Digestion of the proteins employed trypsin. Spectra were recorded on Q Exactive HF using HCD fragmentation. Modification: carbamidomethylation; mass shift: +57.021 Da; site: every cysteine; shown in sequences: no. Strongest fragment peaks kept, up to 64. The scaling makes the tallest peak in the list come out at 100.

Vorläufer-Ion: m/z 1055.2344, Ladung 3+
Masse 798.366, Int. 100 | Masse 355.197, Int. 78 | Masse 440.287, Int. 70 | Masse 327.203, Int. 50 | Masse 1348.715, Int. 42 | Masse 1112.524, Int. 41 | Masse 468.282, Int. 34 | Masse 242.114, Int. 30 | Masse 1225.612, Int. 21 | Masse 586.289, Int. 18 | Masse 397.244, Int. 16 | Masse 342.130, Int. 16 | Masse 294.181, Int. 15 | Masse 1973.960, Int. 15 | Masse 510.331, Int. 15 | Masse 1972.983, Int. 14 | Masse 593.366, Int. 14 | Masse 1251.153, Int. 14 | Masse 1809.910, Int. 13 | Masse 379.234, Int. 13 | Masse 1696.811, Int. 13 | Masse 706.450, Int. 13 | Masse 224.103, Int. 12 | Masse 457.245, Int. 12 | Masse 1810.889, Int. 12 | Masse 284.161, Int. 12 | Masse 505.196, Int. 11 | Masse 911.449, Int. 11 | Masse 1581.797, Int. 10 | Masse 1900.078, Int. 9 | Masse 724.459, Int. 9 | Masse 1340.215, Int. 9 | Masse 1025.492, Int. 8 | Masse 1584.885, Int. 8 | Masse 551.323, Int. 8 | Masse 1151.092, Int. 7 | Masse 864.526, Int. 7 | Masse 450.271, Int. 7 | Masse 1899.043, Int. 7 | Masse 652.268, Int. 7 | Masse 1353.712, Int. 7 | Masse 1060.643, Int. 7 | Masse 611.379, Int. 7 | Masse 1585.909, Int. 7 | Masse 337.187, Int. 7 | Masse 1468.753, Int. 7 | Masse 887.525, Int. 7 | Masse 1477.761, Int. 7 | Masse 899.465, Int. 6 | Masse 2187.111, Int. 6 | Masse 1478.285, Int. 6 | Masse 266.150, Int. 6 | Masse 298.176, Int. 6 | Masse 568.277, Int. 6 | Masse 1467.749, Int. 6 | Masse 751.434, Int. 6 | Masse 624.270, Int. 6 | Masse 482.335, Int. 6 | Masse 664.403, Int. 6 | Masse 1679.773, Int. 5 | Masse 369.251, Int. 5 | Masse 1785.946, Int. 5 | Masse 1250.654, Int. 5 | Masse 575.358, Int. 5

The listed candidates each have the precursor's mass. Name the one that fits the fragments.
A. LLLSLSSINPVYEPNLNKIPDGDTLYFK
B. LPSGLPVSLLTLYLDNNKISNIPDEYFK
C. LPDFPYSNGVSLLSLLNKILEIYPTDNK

Choice B, LPSGLPVSLLTLYLDNNKISNIPDEYFK.

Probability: 99%
Peak labels: 294.181 -> y2 +FK; 457.245 -> y3 +Y; 586.289 -> y4 +E; 798.366 -> y6 +PD; 911.449 -> y7 +I; 1025.492 -> y8 +N; 1112.524 -> y9 +S; 1225.612 -> y10 +I; 1353.712 -> y11 +K; 1467.749 -> y12 +N; 1581.797 -> y13 +N; 1696.811 -> y14 +D; 1809.910 -> y15 +L; 1972.983 -> y16 +Y; 2187.111 -> y18 +TL; 1250.654 -> y21++ +SLL; 1348.715 -> y23++ +PV; 298.176 -> b3 +LPS; 355.197 -> b4 +G; 468.282 -> b5 +L; 664.403 -> b7 +PV; 751.434 -> b8 +S; 864.526 -> b9 +L; 568.277 -> y4-H2O; 1340.215 -> y23-NH3++; 337.187 -> b4-H2O; 450.271 -> b5-H2O; 1060.643 -> b11-H2O; 327.203 -> a4; 440.287 -> a5; 224.103 -> internal PSG-H2O; 242.114 -> internal PSG; 266.150 -> internal PVS-H2O; 284.161 -> internal PVS; 342.130 -> internal PDE; 397.244 -> internal LPVS; 505.196 -> internal PDEY; 510.331 -> internal PVSLL; 551.323 -> internal PSGLPV; 611.379 -> internal PVSLLT; 1251.153 -> y21++ isotope; 1468.753 -> y12 isotope